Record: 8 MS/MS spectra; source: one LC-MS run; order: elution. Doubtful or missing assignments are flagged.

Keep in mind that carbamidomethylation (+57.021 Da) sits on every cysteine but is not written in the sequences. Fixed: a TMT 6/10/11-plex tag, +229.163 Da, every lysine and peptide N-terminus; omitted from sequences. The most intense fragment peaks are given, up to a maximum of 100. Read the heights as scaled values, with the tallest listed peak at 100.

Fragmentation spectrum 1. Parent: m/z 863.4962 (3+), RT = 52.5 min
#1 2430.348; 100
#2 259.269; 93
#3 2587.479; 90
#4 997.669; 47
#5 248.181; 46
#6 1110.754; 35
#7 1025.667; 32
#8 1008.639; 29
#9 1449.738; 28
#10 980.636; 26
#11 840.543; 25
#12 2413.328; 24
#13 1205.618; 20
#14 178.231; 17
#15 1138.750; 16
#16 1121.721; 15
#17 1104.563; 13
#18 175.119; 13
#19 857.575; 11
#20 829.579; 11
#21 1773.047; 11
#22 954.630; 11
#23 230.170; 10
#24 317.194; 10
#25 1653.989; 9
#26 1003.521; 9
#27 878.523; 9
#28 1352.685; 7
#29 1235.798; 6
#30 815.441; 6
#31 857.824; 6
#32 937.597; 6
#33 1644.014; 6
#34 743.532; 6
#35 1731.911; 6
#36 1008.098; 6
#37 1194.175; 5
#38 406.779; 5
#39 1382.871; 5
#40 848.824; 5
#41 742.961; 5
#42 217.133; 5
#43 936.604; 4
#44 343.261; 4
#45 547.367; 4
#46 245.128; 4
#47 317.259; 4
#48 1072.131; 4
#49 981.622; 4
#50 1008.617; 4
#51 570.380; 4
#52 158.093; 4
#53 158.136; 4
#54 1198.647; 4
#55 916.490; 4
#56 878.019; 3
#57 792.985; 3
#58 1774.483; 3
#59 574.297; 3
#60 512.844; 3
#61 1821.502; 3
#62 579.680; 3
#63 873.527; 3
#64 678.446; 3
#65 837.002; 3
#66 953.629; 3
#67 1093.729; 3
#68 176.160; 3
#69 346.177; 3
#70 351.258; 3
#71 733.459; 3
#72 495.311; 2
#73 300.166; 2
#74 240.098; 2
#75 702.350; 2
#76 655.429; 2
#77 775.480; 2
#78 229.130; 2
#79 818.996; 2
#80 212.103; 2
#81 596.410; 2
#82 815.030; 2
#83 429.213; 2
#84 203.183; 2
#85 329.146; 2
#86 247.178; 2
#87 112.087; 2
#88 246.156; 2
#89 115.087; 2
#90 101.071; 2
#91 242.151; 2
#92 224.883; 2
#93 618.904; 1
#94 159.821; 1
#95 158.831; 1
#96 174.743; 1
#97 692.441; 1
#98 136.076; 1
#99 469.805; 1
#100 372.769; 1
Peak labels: 2587.479 -> precursor; 997.669 -> a5; 1110.754 -> a6; 1025.667 -> b5; 1008.639 -> b5-NH3; 1449.738 -> y13; 840.543 -> b3-NH3; 1205.618 -> y11; 1138.750 -> b6; 1121.721 -> b6-NH3; 1104.563 -> y10; 175.119 -> y1; 857.575 -> b3; 829.579 -> a3; 1773.047 -> b12; 954.630 -> b4; 230.170 -> intact tag; 317.194 -> y3; 1653.989 -> b11-H2O; 1003.521 -> y9; 878.523 -> b12-NH3^2+; 1352.685 -> y12; 1235.798 -> b7; 815.441 -> y7; 937.597 -> b4-NH3; 743.532 -> b2; 1382.871 -> b8; 158.093 -> y1-NH3; 916.490 -> y8; 878.019 -> b12-H2O^2+; 792.985 -> b10^2+; 574.297 -> y5; 346.177 -> internal-PFT; 733.459 -> b9-H2O^2+; 300.166 -> y3-NH3; 702.350 -> y6; 229.130 -> y2-NH3; 429.213 -> y4-NH3; 329.146 -> internal-QEA; 112.087 -> Imm-R-NH3; 246.156 -> y2; 101.071 -> Imm-Q
Peptide: KRNPALPFTTSTLQQEAAR selected as M+1 - 99%
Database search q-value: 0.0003; Protein's organism: Bacillus subtilis; Precursor neutral mass: 2587.467 Da (M+1 peak)

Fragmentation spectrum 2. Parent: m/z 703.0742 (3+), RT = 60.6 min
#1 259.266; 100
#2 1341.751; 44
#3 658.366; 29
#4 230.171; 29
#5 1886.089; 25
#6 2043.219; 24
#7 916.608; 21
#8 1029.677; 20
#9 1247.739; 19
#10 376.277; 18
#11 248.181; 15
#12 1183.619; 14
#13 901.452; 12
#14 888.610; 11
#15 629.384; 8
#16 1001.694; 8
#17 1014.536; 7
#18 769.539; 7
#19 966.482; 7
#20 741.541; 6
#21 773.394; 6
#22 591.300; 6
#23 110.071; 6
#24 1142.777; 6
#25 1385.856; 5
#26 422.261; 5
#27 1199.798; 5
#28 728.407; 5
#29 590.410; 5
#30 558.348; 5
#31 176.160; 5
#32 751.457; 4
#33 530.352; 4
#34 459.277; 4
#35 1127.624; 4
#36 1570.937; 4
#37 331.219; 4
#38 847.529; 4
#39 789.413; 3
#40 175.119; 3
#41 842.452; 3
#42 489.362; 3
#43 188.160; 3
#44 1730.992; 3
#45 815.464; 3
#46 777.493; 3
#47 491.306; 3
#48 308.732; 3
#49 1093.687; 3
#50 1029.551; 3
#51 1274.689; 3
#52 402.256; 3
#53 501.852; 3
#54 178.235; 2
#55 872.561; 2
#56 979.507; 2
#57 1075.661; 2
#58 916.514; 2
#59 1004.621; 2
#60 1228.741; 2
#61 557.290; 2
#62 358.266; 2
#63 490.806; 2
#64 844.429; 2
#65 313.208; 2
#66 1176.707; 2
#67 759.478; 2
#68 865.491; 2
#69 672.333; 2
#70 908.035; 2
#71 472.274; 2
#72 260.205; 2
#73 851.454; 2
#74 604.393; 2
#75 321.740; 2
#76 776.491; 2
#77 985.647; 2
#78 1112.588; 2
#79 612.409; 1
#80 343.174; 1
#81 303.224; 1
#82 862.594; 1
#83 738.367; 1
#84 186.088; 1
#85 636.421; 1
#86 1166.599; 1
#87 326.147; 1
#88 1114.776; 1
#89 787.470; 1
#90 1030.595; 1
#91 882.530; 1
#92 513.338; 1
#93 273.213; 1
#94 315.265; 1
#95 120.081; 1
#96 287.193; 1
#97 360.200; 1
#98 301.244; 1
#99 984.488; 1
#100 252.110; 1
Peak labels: 658.366 -> y6; 230.171 -> intact tag; 916.608 -> b4-CH4SO; 901.452 -> y9; 1014.536 -> y10; 769.539 -> b3-CH4SO; 773.394 -> y7; 1142.777 -> b6-CH4SO; 1385.856 -> b9-CH4SO; 1199.798 -> b7-CH4SO; 1127.624 -> y11; 1570.937 -> b11-CH4SO; 175.119 -> y1; 1093.687 -> b5; 1274.689 -> y12; 490.806 -> b4^2+; 844.429 -> y8; 343.174 -> y3-NH3; 120.081 -> Imm-F; 360.200 -> y3
Peptide: M[Oxidation]KVFLIGAN[Deamidated]GQIGQR - 90%
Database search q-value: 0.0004; Protein's organism: Bacillus subtilis; Precursor neutral mass: 2106.201 Da

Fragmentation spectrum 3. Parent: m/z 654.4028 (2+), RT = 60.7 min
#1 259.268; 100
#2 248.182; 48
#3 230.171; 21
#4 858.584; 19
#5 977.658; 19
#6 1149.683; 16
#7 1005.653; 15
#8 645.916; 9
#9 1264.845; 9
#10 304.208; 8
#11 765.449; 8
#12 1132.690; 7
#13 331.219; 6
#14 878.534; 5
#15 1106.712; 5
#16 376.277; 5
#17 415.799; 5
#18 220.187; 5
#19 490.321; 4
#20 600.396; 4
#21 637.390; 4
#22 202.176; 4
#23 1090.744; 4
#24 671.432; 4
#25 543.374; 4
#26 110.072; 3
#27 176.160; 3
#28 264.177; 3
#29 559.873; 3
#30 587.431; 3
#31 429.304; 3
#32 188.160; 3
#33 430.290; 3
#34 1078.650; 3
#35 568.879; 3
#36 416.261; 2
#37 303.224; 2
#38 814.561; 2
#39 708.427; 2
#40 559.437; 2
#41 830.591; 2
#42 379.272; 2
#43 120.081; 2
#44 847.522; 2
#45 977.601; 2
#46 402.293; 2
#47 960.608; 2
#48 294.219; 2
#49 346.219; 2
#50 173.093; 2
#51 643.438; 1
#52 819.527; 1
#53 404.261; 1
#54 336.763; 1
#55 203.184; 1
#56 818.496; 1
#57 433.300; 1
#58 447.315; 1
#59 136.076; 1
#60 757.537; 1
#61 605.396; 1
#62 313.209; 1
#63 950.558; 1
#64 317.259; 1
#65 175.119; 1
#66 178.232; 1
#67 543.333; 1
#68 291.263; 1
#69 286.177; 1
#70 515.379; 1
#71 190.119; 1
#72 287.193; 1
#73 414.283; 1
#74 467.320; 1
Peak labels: 230.171 -> intact tag; 765.449 -> y6; 331.219 -> b1; 878.534 -> y7; 376.277 -> y1; 490.321 -> y3; 600.396 -> b4; 637.390 -> y4; 671.432 -> b5; 543.374 -> b3; 430.290 -> b2; 303.224 -> a1; 708.427 -> y5; 120.081 -> Imm-F; 977.601 -> y8; 402.293 -> a2; 643.438 -> a5; 818.496 -> b6; 433.300 -> y2; 515.379 -> a3
Peptide: TVLGAFGGK - 90%
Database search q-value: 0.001; Protein's organism: Bacillus subtilis; Precursor neutral mass: 1306.791 Da

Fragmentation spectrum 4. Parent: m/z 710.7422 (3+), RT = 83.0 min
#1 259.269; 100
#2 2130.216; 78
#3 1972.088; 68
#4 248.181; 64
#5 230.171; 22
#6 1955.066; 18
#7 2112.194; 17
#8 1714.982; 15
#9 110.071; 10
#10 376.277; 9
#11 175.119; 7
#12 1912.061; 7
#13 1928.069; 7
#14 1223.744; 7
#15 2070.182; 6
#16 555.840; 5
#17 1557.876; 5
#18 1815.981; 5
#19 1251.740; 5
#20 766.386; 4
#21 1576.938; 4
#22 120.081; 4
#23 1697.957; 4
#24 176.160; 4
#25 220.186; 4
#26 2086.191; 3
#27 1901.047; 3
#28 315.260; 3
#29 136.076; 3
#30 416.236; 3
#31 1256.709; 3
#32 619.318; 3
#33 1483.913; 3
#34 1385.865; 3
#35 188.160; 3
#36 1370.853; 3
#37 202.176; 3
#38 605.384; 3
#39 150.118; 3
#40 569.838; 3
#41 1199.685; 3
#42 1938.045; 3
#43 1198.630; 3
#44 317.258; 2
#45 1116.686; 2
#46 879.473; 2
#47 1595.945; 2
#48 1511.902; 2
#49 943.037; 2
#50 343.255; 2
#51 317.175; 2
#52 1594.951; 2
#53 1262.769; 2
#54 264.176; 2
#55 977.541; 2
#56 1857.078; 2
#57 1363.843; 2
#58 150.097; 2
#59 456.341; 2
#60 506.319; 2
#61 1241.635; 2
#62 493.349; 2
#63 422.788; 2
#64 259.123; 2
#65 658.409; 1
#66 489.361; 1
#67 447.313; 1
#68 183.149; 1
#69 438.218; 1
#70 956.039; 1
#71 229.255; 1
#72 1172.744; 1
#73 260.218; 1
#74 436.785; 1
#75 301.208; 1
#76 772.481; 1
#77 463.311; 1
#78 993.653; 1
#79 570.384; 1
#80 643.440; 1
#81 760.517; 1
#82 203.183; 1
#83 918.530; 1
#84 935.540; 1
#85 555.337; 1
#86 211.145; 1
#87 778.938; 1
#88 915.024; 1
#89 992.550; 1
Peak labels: none
Peptide: not identified
Precursor neutral mass: 2129.205 Da

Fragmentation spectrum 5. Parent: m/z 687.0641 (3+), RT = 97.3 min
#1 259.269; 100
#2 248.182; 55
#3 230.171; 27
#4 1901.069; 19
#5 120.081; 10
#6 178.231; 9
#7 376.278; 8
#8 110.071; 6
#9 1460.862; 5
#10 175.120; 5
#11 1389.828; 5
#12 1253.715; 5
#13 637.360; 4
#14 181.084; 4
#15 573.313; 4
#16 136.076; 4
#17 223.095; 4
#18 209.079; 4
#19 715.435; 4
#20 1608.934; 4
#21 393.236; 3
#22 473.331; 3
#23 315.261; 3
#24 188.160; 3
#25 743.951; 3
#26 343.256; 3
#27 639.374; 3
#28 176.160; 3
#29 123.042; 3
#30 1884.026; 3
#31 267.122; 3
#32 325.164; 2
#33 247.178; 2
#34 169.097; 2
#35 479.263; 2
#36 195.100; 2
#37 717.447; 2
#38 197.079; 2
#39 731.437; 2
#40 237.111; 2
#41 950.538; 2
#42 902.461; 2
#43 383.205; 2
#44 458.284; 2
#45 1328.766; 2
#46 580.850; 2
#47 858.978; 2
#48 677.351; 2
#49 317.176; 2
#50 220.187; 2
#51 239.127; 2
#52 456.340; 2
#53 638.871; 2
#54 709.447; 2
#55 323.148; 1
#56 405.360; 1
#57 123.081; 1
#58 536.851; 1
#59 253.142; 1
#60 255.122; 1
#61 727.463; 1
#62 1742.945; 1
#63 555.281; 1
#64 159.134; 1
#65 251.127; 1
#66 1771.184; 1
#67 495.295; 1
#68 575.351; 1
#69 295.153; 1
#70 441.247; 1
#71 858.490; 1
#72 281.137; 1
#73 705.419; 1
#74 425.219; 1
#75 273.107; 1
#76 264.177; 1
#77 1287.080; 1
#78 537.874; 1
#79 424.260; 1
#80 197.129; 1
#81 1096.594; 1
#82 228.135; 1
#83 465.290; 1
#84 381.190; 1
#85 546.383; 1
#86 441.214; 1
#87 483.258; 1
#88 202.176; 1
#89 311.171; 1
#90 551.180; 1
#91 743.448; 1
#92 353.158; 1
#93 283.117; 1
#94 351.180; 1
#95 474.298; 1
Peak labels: 230.171 -> intact tag; 120.081 -> Imm-F; 1460.862 -> b9; 175.120 -> y1; 1389.828 -> b8; 573.313 -> b3; 136.076 -> Imm-Y; 315.261 -> a1; 743.951 -> y10^2+ M+1; 343.256 -> b1; 639.374 -> b7^2+ M+1; 458.284 -> b2; 638.871 -> b7^2+; 743.448 -> y10^2+
Peptide: IDDAFKQLAFLYR selected as M+1 - 55%
Precursor neutral mass: 2058.170 Da (M+1 peak)

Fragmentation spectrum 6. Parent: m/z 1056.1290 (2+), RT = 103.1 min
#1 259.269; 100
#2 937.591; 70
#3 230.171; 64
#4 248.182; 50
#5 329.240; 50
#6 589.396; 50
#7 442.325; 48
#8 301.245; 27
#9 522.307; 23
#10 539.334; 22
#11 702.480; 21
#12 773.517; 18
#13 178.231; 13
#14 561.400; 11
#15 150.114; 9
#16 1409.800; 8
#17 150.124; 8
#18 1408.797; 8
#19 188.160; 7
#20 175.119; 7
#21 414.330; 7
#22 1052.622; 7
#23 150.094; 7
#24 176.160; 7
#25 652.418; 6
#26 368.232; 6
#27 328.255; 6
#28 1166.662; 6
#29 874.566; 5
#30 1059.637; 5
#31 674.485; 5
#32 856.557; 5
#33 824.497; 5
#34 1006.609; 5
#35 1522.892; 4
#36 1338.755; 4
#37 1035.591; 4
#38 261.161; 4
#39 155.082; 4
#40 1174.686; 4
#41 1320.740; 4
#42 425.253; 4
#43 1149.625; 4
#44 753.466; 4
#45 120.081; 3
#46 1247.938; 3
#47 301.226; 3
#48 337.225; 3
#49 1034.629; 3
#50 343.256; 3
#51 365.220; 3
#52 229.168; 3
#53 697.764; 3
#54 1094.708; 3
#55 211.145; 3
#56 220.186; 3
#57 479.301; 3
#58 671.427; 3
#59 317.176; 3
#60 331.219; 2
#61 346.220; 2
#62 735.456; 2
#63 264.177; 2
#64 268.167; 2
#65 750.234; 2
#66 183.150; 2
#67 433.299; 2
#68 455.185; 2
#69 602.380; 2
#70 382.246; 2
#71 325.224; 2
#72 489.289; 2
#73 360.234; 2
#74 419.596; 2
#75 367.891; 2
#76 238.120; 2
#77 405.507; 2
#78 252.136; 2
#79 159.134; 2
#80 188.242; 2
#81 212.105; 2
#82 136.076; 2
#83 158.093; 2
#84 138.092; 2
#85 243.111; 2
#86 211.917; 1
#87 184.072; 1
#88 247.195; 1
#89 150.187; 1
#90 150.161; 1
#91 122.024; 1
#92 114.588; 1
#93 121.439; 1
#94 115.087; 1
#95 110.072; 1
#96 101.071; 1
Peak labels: 937.591 -> y9; 230.171 -> intact tag; 329.240 -> b1; 589.396 -> b3; 442.325 -> b2; 301.245 -> a1; 522.307 -> y5-NH3; 539.334 -> y5; 702.480 -> b4; 773.517 -> b5; 561.400 -> a3; 175.119 -> y1; 414.330 -> a2; 1052.622 -> y10; 652.418 -> y6; 368.232 -> y3-NH3; 1166.662 -> y11; 874.566 -> b6; 1059.637 -> b8; 674.485 -> a4; 856.557 -> b6-H2O; 824.497 -> y8; 1338.755 -> y13; 1035.591 -> y10-NH3; 261.161 -> internal-LF; 155.082 -> internal-PG; 1174.686 -> b9; 1320.740 -> y13-H2O; 425.253 -> y4-NH3; 1149.625 -> y11-NH3; 753.466 -> y7; 120.081 -> Imm-F; 365.220 -> internal-IPGP; 211.145 -> internal-IP; 735.456 -> y7-H2O; 268.167 -> internal-IPG; 183.150 -> internal-IP-CO; 252.136 -> internal-PGP; 158.093 -> y1-NH3
Peptide: VLFIATANN[Deamidated]LATIPGPLR - 99%
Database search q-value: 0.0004; Protein's organism: Bacillus subtilis; Precursor neutral mass: 2110.243 Da

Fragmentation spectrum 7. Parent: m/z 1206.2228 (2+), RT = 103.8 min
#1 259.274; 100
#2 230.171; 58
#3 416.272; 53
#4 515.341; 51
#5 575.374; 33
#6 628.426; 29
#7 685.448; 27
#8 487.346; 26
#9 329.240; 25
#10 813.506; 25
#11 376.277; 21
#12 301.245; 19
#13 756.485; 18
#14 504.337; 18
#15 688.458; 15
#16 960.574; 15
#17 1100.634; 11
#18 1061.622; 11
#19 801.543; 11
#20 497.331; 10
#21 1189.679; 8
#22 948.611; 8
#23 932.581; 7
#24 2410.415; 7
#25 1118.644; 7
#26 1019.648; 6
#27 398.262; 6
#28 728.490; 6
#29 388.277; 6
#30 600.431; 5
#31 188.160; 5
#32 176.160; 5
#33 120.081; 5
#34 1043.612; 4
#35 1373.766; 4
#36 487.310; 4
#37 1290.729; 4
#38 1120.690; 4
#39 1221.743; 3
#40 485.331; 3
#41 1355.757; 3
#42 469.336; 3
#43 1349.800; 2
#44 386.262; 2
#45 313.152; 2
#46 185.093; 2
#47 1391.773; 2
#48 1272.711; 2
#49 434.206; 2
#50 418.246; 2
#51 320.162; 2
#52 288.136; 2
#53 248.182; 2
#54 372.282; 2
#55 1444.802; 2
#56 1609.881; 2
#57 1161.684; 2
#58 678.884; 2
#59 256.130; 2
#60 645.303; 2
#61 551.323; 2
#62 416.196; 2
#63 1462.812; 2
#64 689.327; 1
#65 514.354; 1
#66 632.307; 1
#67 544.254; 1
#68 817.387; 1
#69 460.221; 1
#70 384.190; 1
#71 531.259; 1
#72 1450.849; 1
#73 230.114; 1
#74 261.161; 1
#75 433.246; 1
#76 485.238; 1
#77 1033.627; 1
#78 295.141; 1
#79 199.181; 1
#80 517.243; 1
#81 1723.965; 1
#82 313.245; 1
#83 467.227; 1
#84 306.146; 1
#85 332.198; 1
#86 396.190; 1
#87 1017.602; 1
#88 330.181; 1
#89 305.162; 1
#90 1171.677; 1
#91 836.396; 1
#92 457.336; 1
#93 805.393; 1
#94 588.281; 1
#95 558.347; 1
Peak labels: 230.171 -> intact tag; 416.272 -> b2; 515.341 -> b3; 575.374 -> y3; 628.426 -> b4; 685.448 -> b5; 487.346 -> a3; 329.240 -> b1; 813.506 -> b7; 376.277 -> y1; 301.245 -> a1; 756.485 -> b6; 504.337 -> y2; 688.458 -> y4; 960.574 -> b8; 1100.634 -> b10-H2O; 1061.622 -> b9; 801.543 -> y5; 497.331 -> b3-H2O; 1189.679 -> b11; 948.611 -> y6; 932.581 -> a8; 2410.415 -> precursor; 1118.644 -> b10; 1019.648 -> y7; 398.262 -> b2-H2O; 728.490 -> a6; 388.277 -> a2; 600.431 -> a4; 120.081 -> Imm-F; 1043.612 -> b9-H2O; 1373.766 -> b13-H2O; 487.310 -> y2-NH3; 1290.729 -> b12; 1120.690 -> y8; 1221.743 -> y9; 1349.800 -> y11; 1391.773 -> b13; 1272.711 -> b12-H2O; 320.162 -> internal-TAF; 288.136 -> internal-GFT-H2O; 1444.802 -> b14-H2O; 1609.881 -> b15; 1161.684 -> a11; 1462.812 -> b14; 1450.849 -> y12; 230.114 -> internal-TGA; 261.161 -> internal-FL; 433.246 -> internal-TAFL; 1033.627 -> a9; 306.146 -> internal-GFT; 332.198 -> internal-AFL; 1171.677 -> b11-H2O; 558.347 -> y3-NH3
Peptide: VSVIGAGFTGATTAFLIAQK selected as M+1 - 90%
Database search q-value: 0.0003; Protein's organism: Bacillus subtilis; Precursor neutral mass: 2410.431 Da (M+1 peak)

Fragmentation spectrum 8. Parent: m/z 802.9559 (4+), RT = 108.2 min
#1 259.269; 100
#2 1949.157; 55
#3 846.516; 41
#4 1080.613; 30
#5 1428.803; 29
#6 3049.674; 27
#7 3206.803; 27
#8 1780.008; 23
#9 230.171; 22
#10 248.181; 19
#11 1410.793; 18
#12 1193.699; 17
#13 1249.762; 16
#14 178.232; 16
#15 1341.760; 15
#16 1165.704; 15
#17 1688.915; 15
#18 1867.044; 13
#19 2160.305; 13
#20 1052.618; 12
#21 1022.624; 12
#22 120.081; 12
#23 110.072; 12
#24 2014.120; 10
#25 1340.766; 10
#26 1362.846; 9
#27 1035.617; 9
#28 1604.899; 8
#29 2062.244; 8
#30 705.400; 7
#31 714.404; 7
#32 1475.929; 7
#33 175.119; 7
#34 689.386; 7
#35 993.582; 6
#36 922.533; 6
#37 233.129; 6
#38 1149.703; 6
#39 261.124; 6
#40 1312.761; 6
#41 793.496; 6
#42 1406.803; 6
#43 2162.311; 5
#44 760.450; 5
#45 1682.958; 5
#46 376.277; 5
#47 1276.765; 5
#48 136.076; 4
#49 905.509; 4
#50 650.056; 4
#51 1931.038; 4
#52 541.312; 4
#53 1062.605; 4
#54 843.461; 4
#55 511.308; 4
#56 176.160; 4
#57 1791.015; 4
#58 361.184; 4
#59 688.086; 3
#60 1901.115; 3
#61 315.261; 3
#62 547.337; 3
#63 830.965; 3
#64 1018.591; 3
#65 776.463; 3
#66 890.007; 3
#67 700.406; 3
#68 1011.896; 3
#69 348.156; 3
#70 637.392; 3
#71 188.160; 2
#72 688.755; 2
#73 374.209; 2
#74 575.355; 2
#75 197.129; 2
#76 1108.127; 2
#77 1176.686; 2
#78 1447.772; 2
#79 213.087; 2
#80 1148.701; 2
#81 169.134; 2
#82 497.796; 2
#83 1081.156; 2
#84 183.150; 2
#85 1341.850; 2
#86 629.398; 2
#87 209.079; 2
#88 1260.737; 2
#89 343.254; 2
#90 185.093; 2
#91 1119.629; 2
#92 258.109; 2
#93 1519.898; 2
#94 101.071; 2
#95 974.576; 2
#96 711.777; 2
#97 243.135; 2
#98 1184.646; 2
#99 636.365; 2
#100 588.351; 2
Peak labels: 846.516 -> b4; 1080.613 -> b6; 230.171 -> intact tag; 1193.699 -> b7; 1341.760 -> b8 M+1; 1165.704 -> a7; 1052.618 -> a6; 120.081 -> Imm-F; 1340.766 -> b8; 1035.617 -> y6; 705.400 -> b9-H2O^2+; 714.404 -> b9^2+; 175.119 -> y1; 993.582 -> b5; 922.533 -> y5; 1149.703 -> y7 M+1; 793.496 -> y4; 1276.765 -> y8; 136.076 -> Imm-Y; 905.509 -> y5-NH3; 1062.605 -> b6-H2O; 1018.591 -> y6-NH3; 776.463 -> y4-NH3; 890.007 -> y12^2+; 348.156 -> internal-SPY; 374.209 -> internal-PYL; 1148.701 -> y7; 629.398 -> y3-NH3; 101.071 -> Imm-Q; 588.351 -> b7-H2O^2+
Peptide: GKSDFSLFSPYLEQLIEFNKR selected as M+3 - 75%; or GKSDFSLFSPYLEQ[Deamidated]LIEFNKR selected as M+2 - 25%
Either deamidation, or the instrument picked a heavier isotope.
Protein's organism: Bacillus subtilis; Precursor neutral mass: 3207.794 Da (M+3 peak)

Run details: Organism: Bacillus subtilis PY79. Sample details: strain: PY79; material: mature spores; extract: high pH reversed-phase peptide fraction; fraction: 8. The peptides come from proteins digested with trypsin. The instrument was Orbitrap Fusion.